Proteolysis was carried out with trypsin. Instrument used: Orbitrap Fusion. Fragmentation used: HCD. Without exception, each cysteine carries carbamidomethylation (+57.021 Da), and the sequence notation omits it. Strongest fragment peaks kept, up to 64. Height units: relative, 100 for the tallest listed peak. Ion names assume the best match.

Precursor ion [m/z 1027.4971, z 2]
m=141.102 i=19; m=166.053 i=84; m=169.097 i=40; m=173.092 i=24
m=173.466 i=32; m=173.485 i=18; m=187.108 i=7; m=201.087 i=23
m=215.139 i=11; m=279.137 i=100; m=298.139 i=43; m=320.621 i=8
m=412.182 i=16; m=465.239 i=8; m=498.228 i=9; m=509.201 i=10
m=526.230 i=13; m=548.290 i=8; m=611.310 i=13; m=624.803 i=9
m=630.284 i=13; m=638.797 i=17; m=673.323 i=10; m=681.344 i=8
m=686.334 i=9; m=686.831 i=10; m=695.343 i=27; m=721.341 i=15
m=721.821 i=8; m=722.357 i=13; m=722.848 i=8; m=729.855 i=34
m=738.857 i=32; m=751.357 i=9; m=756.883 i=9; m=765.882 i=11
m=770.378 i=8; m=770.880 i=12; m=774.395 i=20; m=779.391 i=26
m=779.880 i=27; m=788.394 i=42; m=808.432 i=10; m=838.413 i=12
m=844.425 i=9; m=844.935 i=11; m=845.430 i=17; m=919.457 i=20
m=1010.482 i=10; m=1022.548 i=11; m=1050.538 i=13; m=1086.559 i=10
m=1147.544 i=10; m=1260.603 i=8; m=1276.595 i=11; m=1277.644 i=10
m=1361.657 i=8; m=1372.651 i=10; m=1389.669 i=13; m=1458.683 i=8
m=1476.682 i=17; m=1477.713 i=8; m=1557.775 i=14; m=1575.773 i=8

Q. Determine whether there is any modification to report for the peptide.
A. Yes, it carries a diglycine remnant of ubiquitin on K10 and oxidation on M17.

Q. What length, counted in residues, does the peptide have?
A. It has 17 residues.

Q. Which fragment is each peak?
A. y1 +M(+15.99) (166.053), y2 +I (279.137), y4 +SV (465.239), y7 +HEL (844.425), y8 +K(+114.04) (1086.559), b2 +AE (201.087), b3 +P (298.139), b12 (1476.682), y2-CH4SO (215.139), y12-NH3²⁺ (770.378), a2 (173.092), PAEN internal (412.182), y12-NH3²⁺ M+1 (770.880)

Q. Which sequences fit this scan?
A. AEPAENNLEK(+114.04)HELSVIM(+15.99) (confident, 99%)

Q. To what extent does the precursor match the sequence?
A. The calculated m/z comes out at 1027.4966, for an error of +0.5 ppm.

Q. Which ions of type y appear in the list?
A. y1, y2, y4, y7 and y8.